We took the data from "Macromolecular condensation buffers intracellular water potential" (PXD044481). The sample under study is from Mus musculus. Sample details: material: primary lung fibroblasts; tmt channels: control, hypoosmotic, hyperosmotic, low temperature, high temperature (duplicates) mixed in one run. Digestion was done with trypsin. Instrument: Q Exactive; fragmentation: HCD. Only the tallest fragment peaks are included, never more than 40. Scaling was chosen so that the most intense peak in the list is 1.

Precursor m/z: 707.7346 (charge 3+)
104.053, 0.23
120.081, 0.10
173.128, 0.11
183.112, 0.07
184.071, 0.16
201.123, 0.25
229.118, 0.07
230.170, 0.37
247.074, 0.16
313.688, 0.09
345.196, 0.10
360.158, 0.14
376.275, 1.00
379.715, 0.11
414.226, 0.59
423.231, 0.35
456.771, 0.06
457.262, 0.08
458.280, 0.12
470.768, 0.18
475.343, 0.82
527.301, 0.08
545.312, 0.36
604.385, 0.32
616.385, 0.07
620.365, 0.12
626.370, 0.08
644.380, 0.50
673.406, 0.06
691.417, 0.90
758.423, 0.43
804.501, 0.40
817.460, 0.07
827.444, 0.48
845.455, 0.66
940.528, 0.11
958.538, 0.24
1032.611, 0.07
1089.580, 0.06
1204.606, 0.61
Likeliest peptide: (tmt)-DLSVNSLMDILSEVK(tmt)
Probability: 99%
Chemical formula: C87[13C]8H163N19[15N]2O30S; Error: +0.7 ppm; Bond coverage: 14 of 14; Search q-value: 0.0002; Organism: Mus musculus; Precursor neutral mass: 2120.182 Da; Order not shown by the fragments: none
Fragment ions: 104.053 = immonium M, 173.128 = int LS-CO, 183.112 = int LS-H2O, 201.123 = int LS, 229.118 = int DI, 230.170 = intact tag, 247.074 = int MD, 345.196 = b1, 360.158 = int LMD, 376.275 = y1, 458.280 = b2, 475.343 = y2, 527.301 = b3-H2O, 545.312 = b3, 604.385 = y3, 616.385 = a4, 626.370 = b4-H2O, 644.380 = b4, 673.406 = y4-H2O, 691.417 = y4, 758.423 = b5, 804.501 = y5, 817.460 = a6, 827.444 = b6-H2O, 845.455 = b6, 940.528 = b7-H2O, 958.538 = b7, 1032.611 = y7, 1089.580 = b8, 1204.606 = b9